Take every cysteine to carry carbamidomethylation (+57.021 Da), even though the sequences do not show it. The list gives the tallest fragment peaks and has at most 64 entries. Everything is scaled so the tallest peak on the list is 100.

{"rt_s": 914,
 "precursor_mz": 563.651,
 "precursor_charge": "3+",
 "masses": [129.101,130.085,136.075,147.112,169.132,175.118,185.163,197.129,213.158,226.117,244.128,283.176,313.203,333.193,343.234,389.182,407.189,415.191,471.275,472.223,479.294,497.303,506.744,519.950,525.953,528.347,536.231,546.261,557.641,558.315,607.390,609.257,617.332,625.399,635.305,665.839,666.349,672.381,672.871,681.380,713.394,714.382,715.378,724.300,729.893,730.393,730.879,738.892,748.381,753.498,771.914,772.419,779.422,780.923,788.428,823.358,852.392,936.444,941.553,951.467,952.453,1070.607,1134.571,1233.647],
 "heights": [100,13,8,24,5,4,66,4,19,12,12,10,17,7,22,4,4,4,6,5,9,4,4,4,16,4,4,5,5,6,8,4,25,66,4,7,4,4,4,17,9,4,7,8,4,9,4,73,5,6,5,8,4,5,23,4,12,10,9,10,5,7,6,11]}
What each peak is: 147.112 [y1], 343.234 [y3], 528.347 [y5], 625.399 [y6], 313.203 [y6 2+], 753.498 [y7], 941.553 [y9], 471.275 [y9 2+], 1070.607 [y10], 1233.647 [y11], 617.332 [y11 2+], 681.380 [y12 2+], 738.892 [y13 2+], 788.428 [y14 2+], 525.953 [y14 3+], 213.158 [b2], 748.381 [b6], 936.444 [b8], 771.914 [b14 2+], 129.101 [y1-H2O], 130.085 [y1-NH3], 672.381 [y12-H2O 2+], 672.871 [y12-NH3 2+], 729.893 [y13-H2O 2+], 779.422 [y14-H2O 2+], 185.163 [a2], 557.641 [prec-H2O 3+], 169.132 [int PV-CO], 197.129 [int PV], 244.128 [int DK], 283.176 [int KPG], 407.189 [int DKY], 479.294 [int PGKPV], 536.231 [int DKYE], 136.075 [immonium Y], 772.419 [b14 2+ 13C]
Proposed peptide: IVDKYEGMKPGKPVK (very strong, 99%)
Mods: none
Molecular formula: C77H129N19O21S
Share of listed intensity explained: 79%
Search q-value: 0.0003

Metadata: Enzyme: trypsin. Instrument: Orbitrap Exploris 480; fragmentation: HCD.